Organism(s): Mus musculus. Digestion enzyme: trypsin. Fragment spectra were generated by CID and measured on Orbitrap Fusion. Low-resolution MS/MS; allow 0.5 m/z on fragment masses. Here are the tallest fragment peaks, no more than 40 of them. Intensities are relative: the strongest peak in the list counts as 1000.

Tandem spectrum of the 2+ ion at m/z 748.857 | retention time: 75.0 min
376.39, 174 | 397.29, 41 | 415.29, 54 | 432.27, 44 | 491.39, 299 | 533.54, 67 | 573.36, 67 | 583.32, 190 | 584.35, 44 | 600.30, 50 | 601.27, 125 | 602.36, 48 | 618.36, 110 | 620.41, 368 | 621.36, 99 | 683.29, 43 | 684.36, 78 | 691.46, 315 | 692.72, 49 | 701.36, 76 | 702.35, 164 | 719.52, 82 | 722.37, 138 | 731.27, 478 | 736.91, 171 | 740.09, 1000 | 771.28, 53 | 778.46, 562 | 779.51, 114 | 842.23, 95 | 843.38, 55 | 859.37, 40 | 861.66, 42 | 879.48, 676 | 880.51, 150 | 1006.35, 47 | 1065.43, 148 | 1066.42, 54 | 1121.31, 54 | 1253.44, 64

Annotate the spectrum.
y1 +K[TMT6plex] at 376.39, y2 +D at 491.39, y3 +E at 620.41, y4 +A at 691.46, y5 +S at 778.46, y6 +T at 879.48, y7 +W at 1065.43, y7(2+) at 533.54, b4 at 432.27, b5 +W at 618.36, b6 +T at 719.52, b9 +SAE at 1006.35, y6-H2O at 861.66, b4-NH3 at 415.29, b5-H2O at 600.30, b5-NH3 at 601.27, b6-H2O at 701.36, b6-NH3 at 702.35, b8-H2O at 859.37, precursor-H2O(2+) at 740.09, y3 iso1 at 621.36, y5 iso1 at 779.51, y6 iso1 at 880.51, y7 iso1 at 1066.42

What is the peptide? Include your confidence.
QDSTWTSAEDK[TMT6plex]
Certainty: very high
Other contenders: n/a

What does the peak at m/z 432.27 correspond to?
Assignment for m/z 432.27: b4, i.e. the first 4 residues (QDST), charge 1+.

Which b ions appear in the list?
b4, b5, b6 and b9.

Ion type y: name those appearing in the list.
y1, y2, y3, y4, y5, y6 and y7.